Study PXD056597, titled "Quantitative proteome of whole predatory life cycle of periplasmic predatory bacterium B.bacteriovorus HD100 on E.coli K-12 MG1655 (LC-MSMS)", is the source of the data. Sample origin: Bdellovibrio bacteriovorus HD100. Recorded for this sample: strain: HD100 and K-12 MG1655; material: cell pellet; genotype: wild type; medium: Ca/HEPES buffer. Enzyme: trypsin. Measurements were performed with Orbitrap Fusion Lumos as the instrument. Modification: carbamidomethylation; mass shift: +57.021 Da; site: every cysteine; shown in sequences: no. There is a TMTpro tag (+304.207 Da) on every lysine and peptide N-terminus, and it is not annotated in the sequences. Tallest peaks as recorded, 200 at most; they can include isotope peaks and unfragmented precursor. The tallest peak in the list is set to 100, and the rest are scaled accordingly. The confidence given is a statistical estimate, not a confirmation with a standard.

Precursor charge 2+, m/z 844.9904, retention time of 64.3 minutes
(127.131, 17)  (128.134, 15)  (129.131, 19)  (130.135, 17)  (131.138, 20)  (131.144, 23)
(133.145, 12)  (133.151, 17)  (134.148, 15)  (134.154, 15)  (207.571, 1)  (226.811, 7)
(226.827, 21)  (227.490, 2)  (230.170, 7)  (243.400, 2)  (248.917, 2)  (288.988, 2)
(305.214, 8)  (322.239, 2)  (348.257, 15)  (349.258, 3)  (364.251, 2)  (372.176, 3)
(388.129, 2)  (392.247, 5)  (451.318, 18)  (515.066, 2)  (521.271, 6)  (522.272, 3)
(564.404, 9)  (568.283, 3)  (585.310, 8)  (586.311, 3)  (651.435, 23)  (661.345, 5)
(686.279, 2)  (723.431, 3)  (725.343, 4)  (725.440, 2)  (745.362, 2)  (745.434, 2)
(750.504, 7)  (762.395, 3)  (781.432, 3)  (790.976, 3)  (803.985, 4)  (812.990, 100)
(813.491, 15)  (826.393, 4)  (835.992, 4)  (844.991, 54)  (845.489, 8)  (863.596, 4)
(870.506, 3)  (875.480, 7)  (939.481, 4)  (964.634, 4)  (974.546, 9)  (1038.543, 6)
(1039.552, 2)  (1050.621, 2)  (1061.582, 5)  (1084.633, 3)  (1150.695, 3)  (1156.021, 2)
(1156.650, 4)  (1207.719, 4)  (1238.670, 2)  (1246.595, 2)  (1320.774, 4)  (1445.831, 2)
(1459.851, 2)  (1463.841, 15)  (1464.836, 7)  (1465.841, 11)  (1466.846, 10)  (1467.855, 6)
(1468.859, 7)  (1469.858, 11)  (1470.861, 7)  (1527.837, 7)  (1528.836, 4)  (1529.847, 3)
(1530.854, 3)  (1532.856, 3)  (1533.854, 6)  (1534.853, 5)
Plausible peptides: {"SM(ox)GETLVSLK": "99%"}
Modifications: oxidation on M2
Elemental formula: C61[13C]14H131N13[15N]4O23S
Theoretical neutral mass: 1687.9676 Da
Precursor mass error: -0.8 ppm
Bond coverage: 8 of 9
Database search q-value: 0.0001
Species: Bdellovibrio bacteriovorus
Observed mass: 1687.966 Da
Order taken from the database: G3-E4
Annotation: 812.99 -> precursor-CH4SO++ | 844.99 -> precursor++ | 131.14 -> reporter | 651.44 -> y3+ | 131.14 -> reporter | 129.13 -> reporter | 451.32 -> y1+ | 133.15 -> reporter | 127.13 -> reporter | 130.14 -> reporter | 134.15 -> reporter | 813.49 -> precursor-CH4SO++ isotope | 128.13 -> reporter | 134.15 -> reporter | 133.15 -> reporter | 974.55 -> b7-CH4SO+ | 564.40 -> y2+ | 845.49 -> precursor++ isotope | 305.21 -> cleaved tag | 875.48 -> b6-CH4SO+ | 750.50 -> y4+ | 1038.54 -> b7+ | 521.27 -> b2-H2O+ | 661.35 -> b4-CH4SO+ | 392.25 -> b1+ | 1061.58 -> b8-CH4SO+ | 835.99 -> precursor-H2O++ | 725.34 -> b4+ | 826.39 -> b5+ | 964.63 -> y6+ | 863.60 -> y5+ | 939.48 -> b6+ | 762.40 -> b5-CH4SO+ | 522.27 -> b2-H2O+ isotope | 1150.70 -> y8+ | 364.25 -> a1+ | 1039.55 -> b7+ isotope | 1238.67 -> b9+